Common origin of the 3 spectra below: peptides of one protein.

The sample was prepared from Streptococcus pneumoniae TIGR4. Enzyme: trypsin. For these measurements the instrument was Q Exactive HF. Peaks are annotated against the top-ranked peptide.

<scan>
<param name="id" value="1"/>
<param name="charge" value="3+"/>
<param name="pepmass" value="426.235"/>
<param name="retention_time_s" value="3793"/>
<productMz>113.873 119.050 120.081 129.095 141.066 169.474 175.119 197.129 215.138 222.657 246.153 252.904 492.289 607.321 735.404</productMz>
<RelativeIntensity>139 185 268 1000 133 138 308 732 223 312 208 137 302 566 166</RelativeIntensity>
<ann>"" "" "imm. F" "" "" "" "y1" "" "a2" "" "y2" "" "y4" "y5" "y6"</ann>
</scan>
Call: EIADLKDFVAR, 0.99

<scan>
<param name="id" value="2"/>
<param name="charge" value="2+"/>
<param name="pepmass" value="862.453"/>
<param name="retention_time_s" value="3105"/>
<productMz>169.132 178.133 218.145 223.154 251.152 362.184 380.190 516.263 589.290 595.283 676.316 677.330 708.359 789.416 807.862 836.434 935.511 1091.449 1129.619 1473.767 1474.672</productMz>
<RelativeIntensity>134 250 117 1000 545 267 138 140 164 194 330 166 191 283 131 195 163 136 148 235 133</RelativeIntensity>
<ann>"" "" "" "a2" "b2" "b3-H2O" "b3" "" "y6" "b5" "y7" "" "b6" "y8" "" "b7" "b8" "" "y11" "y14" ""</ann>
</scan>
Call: HIESQIQVLSGGEQAK, 0.99

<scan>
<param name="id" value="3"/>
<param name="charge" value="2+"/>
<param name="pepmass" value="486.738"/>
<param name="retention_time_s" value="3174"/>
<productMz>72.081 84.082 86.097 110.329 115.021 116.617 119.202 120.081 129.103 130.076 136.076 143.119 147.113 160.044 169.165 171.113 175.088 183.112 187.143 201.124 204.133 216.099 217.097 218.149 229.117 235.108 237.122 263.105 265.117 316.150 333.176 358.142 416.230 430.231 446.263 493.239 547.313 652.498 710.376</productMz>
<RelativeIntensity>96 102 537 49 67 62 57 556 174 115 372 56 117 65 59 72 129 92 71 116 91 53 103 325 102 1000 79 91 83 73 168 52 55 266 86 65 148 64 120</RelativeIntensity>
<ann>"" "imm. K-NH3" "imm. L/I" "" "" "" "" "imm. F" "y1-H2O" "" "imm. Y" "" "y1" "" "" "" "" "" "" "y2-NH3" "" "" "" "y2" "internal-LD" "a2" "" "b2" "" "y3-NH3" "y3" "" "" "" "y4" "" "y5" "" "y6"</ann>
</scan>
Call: DFYTLDAK, 0.99

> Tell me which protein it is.
ABC transporter, ATP-binding protein (SP_0770, A0A0H2UPF2).

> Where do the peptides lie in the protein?
DFYTLDAK (133-140), EIADLKDFVAR (267-277), HIESQIQVLSGGEQAK (432-447).

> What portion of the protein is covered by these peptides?
Residue count: 35 covered of 513 total (7%).